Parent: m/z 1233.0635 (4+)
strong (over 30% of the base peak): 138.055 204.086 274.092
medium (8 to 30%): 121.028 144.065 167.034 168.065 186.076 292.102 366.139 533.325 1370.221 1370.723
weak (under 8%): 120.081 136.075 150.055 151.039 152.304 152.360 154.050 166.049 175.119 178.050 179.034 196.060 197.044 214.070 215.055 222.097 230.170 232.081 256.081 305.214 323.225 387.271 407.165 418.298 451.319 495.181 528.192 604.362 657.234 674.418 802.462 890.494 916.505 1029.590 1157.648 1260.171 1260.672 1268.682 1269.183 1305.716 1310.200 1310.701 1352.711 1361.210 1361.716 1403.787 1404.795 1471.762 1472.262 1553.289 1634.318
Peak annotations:
175.119  y(1) +R
387.271  y(3) +LV
674.418  y(6) +STV
890.494  y(8) +TD
418.298  b(1) +[TMTpro]-L
533.325  b(2) +D
604.362  b(3) +A
802.462  b(5) +PT
916.505  b(6) +N
1029.590  b(7) +L
1157.648  b(8) +Q
1403.787  b(10) +FV
1361.716  y(12)-H2O
138.055  oxonium HexNAc fragment
144.065  oxonium HexNAc fragment
168.065  oxonium HexNAc-2H2O
186.076  oxonium HexNAc-H2O
204.086  oxonium HexNAc
274.092  oxonium NeuAc-H2O
292.102  oxonium NeuAc
366.139  oxonium HexHexNAc
528.192  oxonium Hex2HexNAc
657.234  oxonium HexHexNAcNeuAc
1268.682  Y0++
1370.221  Y1++
1471.762  Y2++
120.081  Imm-F
305.214  intact tag
1269.183  Y0++ isotope
1370.723  Y1++ isotope
1404.795  b(10) isotope
1472.262  Y2++ isotope
Proposed sequence: [TMTpro]-LDAPTNLQFVNETDSTVLVR carrying about 2393 Da of N-glycan of unsettled composition
Estimated probability: 0.90

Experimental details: Sampled organism(s): Homo sapiens. The digestion used trypsin. Acquired on Orbitrap Exploris 480 with HCD.